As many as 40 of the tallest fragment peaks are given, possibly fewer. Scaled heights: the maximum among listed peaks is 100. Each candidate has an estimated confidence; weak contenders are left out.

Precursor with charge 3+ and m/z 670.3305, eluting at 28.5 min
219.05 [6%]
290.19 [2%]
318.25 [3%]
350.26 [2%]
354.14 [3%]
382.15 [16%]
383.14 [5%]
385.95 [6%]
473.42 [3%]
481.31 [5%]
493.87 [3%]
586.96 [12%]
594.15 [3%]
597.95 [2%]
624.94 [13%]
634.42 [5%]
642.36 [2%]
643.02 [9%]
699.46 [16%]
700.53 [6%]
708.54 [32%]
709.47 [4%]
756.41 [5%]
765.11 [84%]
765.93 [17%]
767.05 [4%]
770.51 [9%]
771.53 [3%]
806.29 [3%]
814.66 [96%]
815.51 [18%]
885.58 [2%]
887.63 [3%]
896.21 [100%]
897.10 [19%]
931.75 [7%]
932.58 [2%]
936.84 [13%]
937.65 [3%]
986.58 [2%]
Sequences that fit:
- M[Oxidation]AYVLNEGETDAPEGLKR	90%
Modified residues: oxidation on M1 | Elemental formula: C85H137N23O31S | Precursor mass error: +6.2 ppm | Explained intensity: 76% | Source protein: Lipoprotein (MXAN_4984, Q1D2I3) | Residues: 303-320
Fragment matches:
219.05 [6%] [b2]
290.19 [2%] [?]
318.25 [3%] [?]
350.26 [2%] [y6++]
354.14 [3%] [a3]
382.15 [16%] [b3]
383.14 [5%] [b3 iso1]
385.95 [6%] [?]
473.42 [3%] [y4]
481.31 [5%] [b4]
493.87 [3%] [y9++]
586.96 [12%] [y11++]
594.15 [3%] [?]
597.95 [2%] [?]
624.94 [13%] [?]
634.42 [5%] [?]
642.36 [2%] [y12-H2O++]
643.02 [9%] [?]
699.46 [16%] [y6]
700.53 [6%] [y6 iso1]
708.54 [32%] [y13++]
709.47 [4%] [?]
756.41 [5%] [?]
765.11 [84%] [y14++]
765.93 [17%] [?]
767.05 [4%] [?]
770.51 [9%] [y7]
771.53 [3%] [y7 iso1]
806.29 [3%] [?]
814.66 [96%] [y15++]
815.51 [18%] [?]
885.58 [2%] [y8]
887.63 [3%] [?]
896.21 [100%] [y16++]
897.10 [19%] [?]
931.75 [7%] [y17++]
932.58 [2%] [?]
936.84 [13%] [?]
937.65 [3%] [?]
986.58 [2%] [y9]

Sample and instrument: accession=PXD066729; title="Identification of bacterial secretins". The study identifies the proteins forming slime-secreting nozzle structures in gliding myxobacteria and cyanobacteria. Nozzle-enriched fractions from cell envelopes of Myxococcus xanthus and several filamentous cyanobacteria were purified by density gradients and analysed by mass spectrometry to identify PilQ/GspD family secretins. Sample details: organism: Microcoleus autumnalis (Phormidium autumnale); material: cell envelope. The protease used was trypsin. Tandem mass spectra were obtained on LTQ Orbitrap Elite by means of CID fragmentation. The fragment scans are low resolution (about ±0.5 m/z).